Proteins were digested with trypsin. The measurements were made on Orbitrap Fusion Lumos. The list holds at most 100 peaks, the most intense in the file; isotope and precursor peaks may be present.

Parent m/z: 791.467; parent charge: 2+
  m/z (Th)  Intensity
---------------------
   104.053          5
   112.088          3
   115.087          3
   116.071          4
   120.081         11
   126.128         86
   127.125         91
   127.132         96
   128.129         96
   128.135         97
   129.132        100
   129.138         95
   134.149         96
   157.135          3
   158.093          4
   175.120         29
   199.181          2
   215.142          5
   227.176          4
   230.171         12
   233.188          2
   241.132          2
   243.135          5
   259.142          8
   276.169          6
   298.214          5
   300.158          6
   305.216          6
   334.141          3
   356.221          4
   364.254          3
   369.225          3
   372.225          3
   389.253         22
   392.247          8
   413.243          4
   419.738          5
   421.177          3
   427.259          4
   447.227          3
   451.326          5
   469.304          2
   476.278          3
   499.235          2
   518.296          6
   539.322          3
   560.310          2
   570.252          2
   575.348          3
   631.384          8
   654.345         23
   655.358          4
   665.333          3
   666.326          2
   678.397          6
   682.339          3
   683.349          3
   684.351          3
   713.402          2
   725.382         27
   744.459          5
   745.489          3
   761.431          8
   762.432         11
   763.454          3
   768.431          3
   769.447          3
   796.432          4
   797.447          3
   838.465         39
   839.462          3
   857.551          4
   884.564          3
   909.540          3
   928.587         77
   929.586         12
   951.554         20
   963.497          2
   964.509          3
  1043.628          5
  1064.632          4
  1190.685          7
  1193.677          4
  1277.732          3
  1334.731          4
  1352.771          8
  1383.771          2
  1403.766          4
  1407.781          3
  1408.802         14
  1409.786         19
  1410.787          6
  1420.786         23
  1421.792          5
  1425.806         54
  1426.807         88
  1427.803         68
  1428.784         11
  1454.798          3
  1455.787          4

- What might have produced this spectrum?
  [TMTpro]-SFDALLIELTR, probability 99%

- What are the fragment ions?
  129.132: reporter ion; 128.135: reporter ion; 128.129: reporter ion; 134.149: reporter ion; 127.132: reporter ion; 129.138: reporter ion; 127.125: reporter ion; 126.128: reporter ion; 928.587: y8; 838.465: b5; 175.120: y1; 725.382: b4; 654.345: b3; 389.253: y3; 951.554: b6; 929.586: y8 isotope; 120.081: immonium F; 392.247: b1; 631.384: y5; 259.142: y2-NH3; 1190.685: y10; 300.158: int DAL; 305.216: tag ion; 518.296: y4; 276.169: y2; 1043.628: y9; 744.459: y6; 298.214: int ALL; 243.135: int IE; 215.142: int LT; 1064.632: b7; 1193.677: b8; 356.221: int LIE; 227.176: int LL; 158.093: y1-NH3; 413.243: int DALL; 857.551: y7; 839.462: b5 isotope; 112.088: immonium R-NH3; 372.225: y3-NH3; 539.322: b2; 364.254: a1; 447.227: int FDAL; 334.141: int FDA; 199.181: int LL-CO; 469.304: int LLIE

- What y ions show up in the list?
  y1, y2, y3, y4, y5, y6, y7, y8, y9 and y10.

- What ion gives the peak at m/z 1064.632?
  The m/z 1064.632 peak is b7, meaning the first 7 residues (SFDALLI), charge 1+.

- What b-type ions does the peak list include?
  b1, b2, b3, b4, b5, b6, b7 and b8.